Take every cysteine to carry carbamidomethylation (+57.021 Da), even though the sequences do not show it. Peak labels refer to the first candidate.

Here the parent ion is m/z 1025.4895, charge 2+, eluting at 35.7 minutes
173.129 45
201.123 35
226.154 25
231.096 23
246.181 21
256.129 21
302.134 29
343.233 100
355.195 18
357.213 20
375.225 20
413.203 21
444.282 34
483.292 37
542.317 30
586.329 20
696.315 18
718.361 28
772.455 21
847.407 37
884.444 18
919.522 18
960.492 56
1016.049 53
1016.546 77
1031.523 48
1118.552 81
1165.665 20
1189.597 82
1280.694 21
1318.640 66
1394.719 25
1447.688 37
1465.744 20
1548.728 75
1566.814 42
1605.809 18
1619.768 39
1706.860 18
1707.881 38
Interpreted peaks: 246.18 y2 +VK | 375.23 y3 +E | 718.36 y6 +DEV | 960.49 y8 +VE[Methyl] | 1031.52 y9 +A | 1118.55 y10 +S | 1189.60 y11 +A | 1318.64 y12 +E | 1447.69 y13 +E | 1548.73 y14 +T | 1619.77 y15 +A | 201.12 b2 +SI | 357.21 y3-H2O | 413.20 b4-H2O | 173.13 a2 | 231.10 internal TE | 302.13 internal TEA
Sequences that fit: {"SITEATEEASAVE[Methyl]DEVEVK": "30%"}

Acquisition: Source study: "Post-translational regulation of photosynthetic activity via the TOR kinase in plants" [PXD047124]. Source species: Nicotiana benthamiana. Experimental condition: material: leaf. The digesting enzyme was trypsin. Precursors were fragmented using HCD; instrument: Q Exactive.